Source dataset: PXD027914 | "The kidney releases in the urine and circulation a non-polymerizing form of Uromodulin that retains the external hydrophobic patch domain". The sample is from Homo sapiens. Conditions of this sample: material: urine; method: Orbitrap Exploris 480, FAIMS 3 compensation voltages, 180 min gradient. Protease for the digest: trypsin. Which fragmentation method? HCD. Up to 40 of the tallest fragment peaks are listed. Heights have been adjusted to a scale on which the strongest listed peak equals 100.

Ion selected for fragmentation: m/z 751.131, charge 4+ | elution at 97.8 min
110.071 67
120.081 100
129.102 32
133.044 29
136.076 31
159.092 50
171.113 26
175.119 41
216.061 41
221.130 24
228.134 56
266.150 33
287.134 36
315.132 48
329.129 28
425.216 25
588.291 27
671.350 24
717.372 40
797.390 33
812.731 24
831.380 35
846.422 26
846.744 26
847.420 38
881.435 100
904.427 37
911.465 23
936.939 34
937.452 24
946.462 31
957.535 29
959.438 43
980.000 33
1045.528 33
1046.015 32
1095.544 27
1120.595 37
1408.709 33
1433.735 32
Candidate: ISIALQADWIEPAC(cam)PFSQKDKEVAER [tentative, 60%]
Neutral mass: 3000.495 Da
Annotated peaks:
110.071 67 ?
120.081 100 imm. F
129.102 32 ?
133.044 29 imm. C(cam)
136.076 31 ?
159.092 50 imm. W
171.113 26 ?
175.119 41 y1
216.061 41 ?
221.130 24 ?
228.134 56 ?
266.150 33 ?
287.134 36 y2-NH3
315.132 48 int. QAD
329.129 28 int. PAC(cam)
425.216 25 ?
588.291 27 ?
671.350 24 ?
717.372 40 y12(2+)
797.390 33 y13(2+)
812.731 24 ?
831.380 35 ?
846.422 26 y7
846.744 26 ?
847.420 38 ?
881.435 100 y15(2+)
904.427 37 ?
911.465 23 ?
936.939 34 y16-H2O(2+)
937.452 24 y16-NH3(2+)
946.462 31 ?
957.535 29 ?
959.438 43 ?
980.000 33 ?
1045.528 33 ?
1046.015 32 ?
1095.544 27 y18(2+)
1120.595 37 ?
1408.709 33 ?
1433.735 32 y12